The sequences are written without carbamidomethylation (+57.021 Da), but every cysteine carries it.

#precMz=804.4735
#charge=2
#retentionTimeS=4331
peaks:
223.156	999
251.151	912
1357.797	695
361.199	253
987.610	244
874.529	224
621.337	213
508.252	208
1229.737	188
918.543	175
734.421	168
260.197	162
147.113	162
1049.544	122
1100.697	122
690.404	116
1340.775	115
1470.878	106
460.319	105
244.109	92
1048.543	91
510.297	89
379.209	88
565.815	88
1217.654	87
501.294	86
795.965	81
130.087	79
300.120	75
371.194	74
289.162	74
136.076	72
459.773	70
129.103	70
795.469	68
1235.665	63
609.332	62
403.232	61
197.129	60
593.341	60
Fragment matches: 147.113 = y1, 260.197 = y2, 690.404 = y6, 874.529 = y8, 987.610 = y9, 1100.697 = y10, 1229.737 = y11, 1357.797 = y12, 1470.878 = y13, 251.151 = b2, 379.209 = b3, 508.252 = b4, 621.337 = b5, 734.421 = b6, 403.232 = b7++, 918.543 = b8, 459.773 = b8++, 510.297 = b9++, 1235.665 = b11, 129.103 = y1-H2O, 130.087 = y1-NH3, 1340.775 = y12-NH3, 361.199 = b3-H2O, 501.294 = b9-H2O++, 565.815 = b10-H2O++, 1217.654 = b11-H2O, 609.332 = b11-H2O++, 223.156 = a2, 593.341 = a5, 795.469 = precursor-H2O++, 795.965 = precursor-NH3++, 371.194 = internal-IQE
Candidate: HIQEIIALTESLIK
Est. probability: 99%
Molecular formula: C73H126N18O22
Error: +1.9 ppm
Matched intensity: 90%
Backbone bonds with an ion: 12 of 13
From protein: Cysteine--tRNA ligase (cysS, Q7N0S5)
Location: 117-130
Species: Photorhabdus laumondii
Precursor neutral mass: 1606.932 Da
Stretches of unproven order: E10-S11

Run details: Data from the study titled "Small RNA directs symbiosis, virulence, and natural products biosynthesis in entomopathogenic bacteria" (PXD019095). The sample was prepared from Photorhabdus laumondii. Proteolysis: trypsin. Data acquired on Q Exactive.